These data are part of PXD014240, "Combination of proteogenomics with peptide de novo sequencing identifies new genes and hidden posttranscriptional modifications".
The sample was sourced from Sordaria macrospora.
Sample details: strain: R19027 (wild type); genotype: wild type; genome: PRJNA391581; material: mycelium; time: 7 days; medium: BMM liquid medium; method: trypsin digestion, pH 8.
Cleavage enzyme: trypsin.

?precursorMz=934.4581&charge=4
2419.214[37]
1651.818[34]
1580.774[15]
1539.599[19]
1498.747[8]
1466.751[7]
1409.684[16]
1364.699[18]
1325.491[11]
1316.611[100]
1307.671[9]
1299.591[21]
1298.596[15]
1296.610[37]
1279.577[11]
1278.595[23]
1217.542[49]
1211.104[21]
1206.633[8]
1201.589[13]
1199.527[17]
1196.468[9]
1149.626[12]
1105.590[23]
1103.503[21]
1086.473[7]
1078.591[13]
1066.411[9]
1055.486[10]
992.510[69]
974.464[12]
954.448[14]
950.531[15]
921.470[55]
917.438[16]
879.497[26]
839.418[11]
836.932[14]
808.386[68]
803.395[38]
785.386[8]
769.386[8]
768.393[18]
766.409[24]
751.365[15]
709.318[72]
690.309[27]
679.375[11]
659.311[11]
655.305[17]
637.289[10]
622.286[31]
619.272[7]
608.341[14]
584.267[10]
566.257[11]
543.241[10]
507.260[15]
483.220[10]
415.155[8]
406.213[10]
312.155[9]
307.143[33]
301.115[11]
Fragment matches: {"307.14": "y(2)", "406.21": "y(3)", "507.26": "y(4)", "622.29": "y(5)", "709.32": "y(6)", "808.39": "y(7)", "921.47": "y(8)", "992.51": "y(9)", "1105.59": "y(10)", "1206.63": "y(11)", "1307.67": "y(12)", "1364.70": "y(13)", "1580.77": "y(15)", "1651.82": "y(16)", "2419.21": "y(24)", "1409.68": "y(28)++", "619.27": "b(6)", "690.31": "b(7)", "803.40": "b(8)", "917.44": "b(9)", "974.46": "b(10)", "1103.50": "b(11)", "1217.54": "b(12)", "1316.61": "b(13)", "1201.59": "y(24)-NH3++", "785.39": "b(8)-H2O", "1086.47": "b(11)-NH3", "1199.53": "b(12)-H2O", "1298.60": "b(13)-H2O", "1299.59": "b(13)-NH3", "301.12": "int. NGE", "312.16": "int. PVD", "415.16": "int. NGEN", "483.22": "int. PVDGN", "543.24": "int. PSESAA", "584.27": "int. PVDGNT"}
Sequences that fit:
1) FPSESAAINGENVPVDGNTAIADTGTTLALVSDTVC(+57.02)K, high
Mods: carbamidomethylation on C36 | Calculated mass: 3733.7993 Da | Intensity explained: 69% | Backbone bonds with an ion: 22 of 36 | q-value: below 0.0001 | Protein: Peptidase A1 domain-containing protein (SMACR_07843, A0A8S8ZLD4) | Species: Sordaria macrospora | Order not fixed by the main ion series: F1-A6, P14-I21, D23-T24, C36-K37